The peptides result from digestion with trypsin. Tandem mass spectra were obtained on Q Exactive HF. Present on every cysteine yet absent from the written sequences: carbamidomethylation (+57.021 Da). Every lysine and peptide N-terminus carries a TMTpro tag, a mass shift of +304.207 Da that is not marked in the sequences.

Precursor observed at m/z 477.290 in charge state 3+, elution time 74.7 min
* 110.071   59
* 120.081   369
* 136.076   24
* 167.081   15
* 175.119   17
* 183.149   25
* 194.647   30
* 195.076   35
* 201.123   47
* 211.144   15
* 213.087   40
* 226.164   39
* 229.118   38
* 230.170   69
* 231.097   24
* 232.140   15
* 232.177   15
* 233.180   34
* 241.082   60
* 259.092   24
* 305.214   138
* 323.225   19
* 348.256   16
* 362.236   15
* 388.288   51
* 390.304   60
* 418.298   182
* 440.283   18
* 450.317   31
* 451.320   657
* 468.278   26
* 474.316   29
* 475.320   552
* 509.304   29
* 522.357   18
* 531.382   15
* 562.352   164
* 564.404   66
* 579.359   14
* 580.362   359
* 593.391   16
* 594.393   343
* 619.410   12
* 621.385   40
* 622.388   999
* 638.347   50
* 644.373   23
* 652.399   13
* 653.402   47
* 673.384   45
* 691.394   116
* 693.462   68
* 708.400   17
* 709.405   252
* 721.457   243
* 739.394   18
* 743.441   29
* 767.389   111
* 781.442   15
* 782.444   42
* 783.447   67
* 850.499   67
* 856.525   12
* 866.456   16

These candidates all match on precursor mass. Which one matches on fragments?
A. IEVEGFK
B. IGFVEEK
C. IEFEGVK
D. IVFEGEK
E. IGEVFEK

Option B: IGFVEEK. Matched b and y ion counts: 3 for A, 9 for B, 3 for C, 5 for D and 6 for E.

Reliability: 99%
Identified fragments:
451.320	y1
226.164	y1++
580.362	y2
709.405	y3
418.298	b1
475.320	b2
622.388	b3
721.457	b4
850.499	b5
562.352	y2-H2O
691.394	y3-H2O
390.304	a1
594.393	a3
693.462	a4
201.123	int(VE-CO)
229.118	int(VE)
231.097	int(EE-CO)
241.082	int(EE-H2O)
259.092	int(EE)
120.081	imm. F
305.214	cleaved tag